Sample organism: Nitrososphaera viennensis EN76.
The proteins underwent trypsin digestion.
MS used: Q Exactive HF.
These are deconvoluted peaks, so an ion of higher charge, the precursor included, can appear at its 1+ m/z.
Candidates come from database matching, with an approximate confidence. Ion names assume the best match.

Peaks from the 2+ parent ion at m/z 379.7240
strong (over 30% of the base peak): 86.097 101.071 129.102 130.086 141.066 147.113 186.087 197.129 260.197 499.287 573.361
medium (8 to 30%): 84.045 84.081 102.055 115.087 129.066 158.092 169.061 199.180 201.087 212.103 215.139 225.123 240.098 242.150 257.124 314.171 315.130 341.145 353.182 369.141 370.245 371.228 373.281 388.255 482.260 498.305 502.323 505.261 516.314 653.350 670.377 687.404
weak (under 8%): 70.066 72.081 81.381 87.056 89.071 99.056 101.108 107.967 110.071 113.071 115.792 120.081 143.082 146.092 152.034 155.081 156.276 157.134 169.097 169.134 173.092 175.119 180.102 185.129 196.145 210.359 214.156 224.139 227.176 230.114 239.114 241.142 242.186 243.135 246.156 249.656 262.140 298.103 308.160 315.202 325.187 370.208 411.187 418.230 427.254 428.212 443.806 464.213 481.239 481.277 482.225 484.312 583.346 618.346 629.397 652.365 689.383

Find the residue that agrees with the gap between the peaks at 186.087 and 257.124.
The gap comes to 71.037. The residue that fits is alanine (A), residue mass 71.037.

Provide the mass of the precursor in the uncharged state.
The neutral mass is 757.433 Da, from (m/z − 1.00728) × 2.

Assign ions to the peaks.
{"84.05": "immonium E-18", "84.08": "immonium K-17", "86.10": "immonium L/I", "87.06": "immonium N", "101.11": "immonium K", "102.06": "immonium E", "129.10": "y1-18", "130.09": "y1-17", "147.11": "y1", "158.09": "a2", "169.06": "b2-17", "173.09": "int AE-28", "186.09": "b2", "199.18": "int II-28", "201.09": "int AE", "215.14": "int EI-28", "225.12": "int EI-18", "227.18": "int II", "239.11": "b3-18", "240.10": "b3-17", "242.19": "y2-18", "243.14": "int EI", "257.12": "b3", "260.20": "y2", "314.17": "int AEI", "315.13": "int NAE", "369.14": "b4-17", "373.28": "y3", "427.25": "int AEII", "428.21": "int NAEI", "481.24": "b5-18", "482.23": "b5-17", "484.31": "y4-18", "502.32": "y4", "573.36": "y5", "670.38": "y6-17", "687.40": "y6"}

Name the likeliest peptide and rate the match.
ANAEIIK [0.99]